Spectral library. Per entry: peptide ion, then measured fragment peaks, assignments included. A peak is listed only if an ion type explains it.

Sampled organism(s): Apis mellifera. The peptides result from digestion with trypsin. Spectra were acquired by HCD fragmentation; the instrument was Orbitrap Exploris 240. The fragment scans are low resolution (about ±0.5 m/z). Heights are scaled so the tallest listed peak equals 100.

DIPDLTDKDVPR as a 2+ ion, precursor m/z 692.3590
[157.14,20.87] "y1-H2O"
[175.18,29.54] "y1"
[201.21,100.00] "a2"
[229.20,17.30] "b2"
[272.24,25.15] "y2"
[326.23,22.79] "b3"
[371.24,36.13] "y3"
[486.37,13.01] "y4"
[614.47,25.49] "y5"
[729.56,15.53] "y6"
[830.55,29.17] "y7"
[943.56,12.55] "y8"
Reliability: 0.99

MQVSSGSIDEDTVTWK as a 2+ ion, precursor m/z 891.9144
[147.12,12.48] "y1"
[159.13,11.74] "imm(W)"
[232.14,13.12] "a2"
[243.13,26.51] "b2-NH3"
[260.17,100.00] "b2"
[333.23,19.80] "y2"
[359.19,14.36] "b3"
[434.26,23.08] "y3"
[446.32,8.49] "b4"
[515.27,10.30] "b5-H2O"
[533.33,13.94] "y4 or b5"
[634.39,18.13] "y5"
[993.51,12.77] "y8"
[1424.80,12.23] "y13"
Reliability: 0.99

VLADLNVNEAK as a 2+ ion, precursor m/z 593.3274
[129.11,6.90] "y1-H2O"
[130.10,8.65] "y1-NH3"
[147.20,8.02] "y1"
[185.20,100.00] "a2"
[201.21,7.37] "y2-NH3"
[213.24,51.22] "b2"
[218.19,11.16] "y2"
[256.17,5.67] "a3"
[284.22,10.72] "b3"
[347.18,4.67] "y3"
[371.27,5.03] "a4"
[399.20,5.33] "b4"
[444.23,5.42] "y4-NH3"
[461.29,24.04] "y4"
[462.24,5.57] "y4 isotope"
[560.36,10.49] "y5"
[674.39,16.06] "y6"
[675.39,4.57] "y6 isotope"
[787.48,14.12] "y7"
[788.50,5.00] "y7 isotope"
[902.58,15.16] "y8"
[903.53,7.15] "y8 isotope"
[973.58,37.08] "y9"
[974.49,16.98] "y9 isotope"
[1086.68,6.19] "y10"
Reliability: 0.99

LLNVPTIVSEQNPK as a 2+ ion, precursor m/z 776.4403
[129.21,14.72] "y1-H2O"
[147.17,16.80] "y1"
[199.18,79.93] "a2"
[226.28,12.94] "y2-H2O"
[227.22,78.86] "b2"
[244.20,20.39] "y2"
[341.27,100.00] "b3"
[358.32,17.43] "y3"
[440.35,10.82] "b4"
[486.25,10.75] "y4"
[702.42,21.78] "y6"
[703.40,10.61] "y6 isotope"
[801.43,9.87] "y7"
[1095.66,10.35] "y10-NH3"
[1112.68,58.30] "y10"
[1113.72,39.01] "y10 isotope"
Reliability: 0.99

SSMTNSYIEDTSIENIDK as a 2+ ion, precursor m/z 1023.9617
[147.21,40.40] "y1"
[175.17,28.01] "b2"
[244.22,34.47] "y2-H2O"
[262.18,48.25] "y2"
[288.12,33.50] "b3-H2O"
[358.25,25.74] "y3-NH3"
[375.27,32.22] "y3"
[389.20,41.85] "b4-H2O"
[407.27,26.77] "b4"
[489.35,57.78] "y4"
[490.24,23.31] "y4 isotope"
[608.28,25.11] "b6"
[618.41,48.40] "y5"
[763.40,100.00] "y13++"
[818.48,29.97] "y7"
[919.60,25.97] "y8"
[1163.62,33.50] "y10"
[1164.73,29.26] "y10 isotope"
[1276.69,27.53] "y11"
Reliability: 0.99